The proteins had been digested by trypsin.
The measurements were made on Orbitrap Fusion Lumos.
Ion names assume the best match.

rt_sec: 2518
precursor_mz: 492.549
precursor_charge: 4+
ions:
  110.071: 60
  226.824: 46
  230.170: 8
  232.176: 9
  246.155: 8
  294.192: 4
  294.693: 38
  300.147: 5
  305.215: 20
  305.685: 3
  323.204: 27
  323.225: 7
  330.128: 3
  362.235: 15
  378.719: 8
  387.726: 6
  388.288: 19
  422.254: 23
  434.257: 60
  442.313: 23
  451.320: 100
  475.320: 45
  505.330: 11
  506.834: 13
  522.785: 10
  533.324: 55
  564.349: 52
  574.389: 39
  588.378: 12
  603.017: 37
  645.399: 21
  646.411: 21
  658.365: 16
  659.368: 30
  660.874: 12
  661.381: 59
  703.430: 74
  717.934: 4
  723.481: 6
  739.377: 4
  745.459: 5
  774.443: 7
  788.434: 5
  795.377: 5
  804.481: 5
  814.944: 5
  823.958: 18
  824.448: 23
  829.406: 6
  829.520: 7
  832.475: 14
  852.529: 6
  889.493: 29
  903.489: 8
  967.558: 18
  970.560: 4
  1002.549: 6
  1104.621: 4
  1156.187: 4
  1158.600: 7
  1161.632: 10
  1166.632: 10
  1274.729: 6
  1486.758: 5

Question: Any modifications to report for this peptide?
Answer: Yes; a TMTpro tag on the N-terminus, a TMTpro tag on K8 and a TMTpro tag on K9.

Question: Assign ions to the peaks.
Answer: y1 (451.32), y2^2 (442.31), y3^2 (506.83), y4^2 (564.35), y5^3 (422.25), y6^2 (661.38), y7^2 (717.93), b1 (434.26), b2 (533.32), b3 (646.41), b4 (703.43), a2 (505.33), Imm-H (110.07), cleaved tag (305.22)

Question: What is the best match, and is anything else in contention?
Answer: (+304.21)-EVIGHDEK(+304.21)K(+304.21) (confident, 99%)
Probable co-eluting peptide: (+304.21)-GIVEEGHK(+304.21) (3+, m/z 492.96): b2 (475.32), b3 (574.39), y2 (588.38), y3 (645.40), y4 (774.44), b5 (832.48), b6 (889.49), y5 (903.49), y6 (1002.55)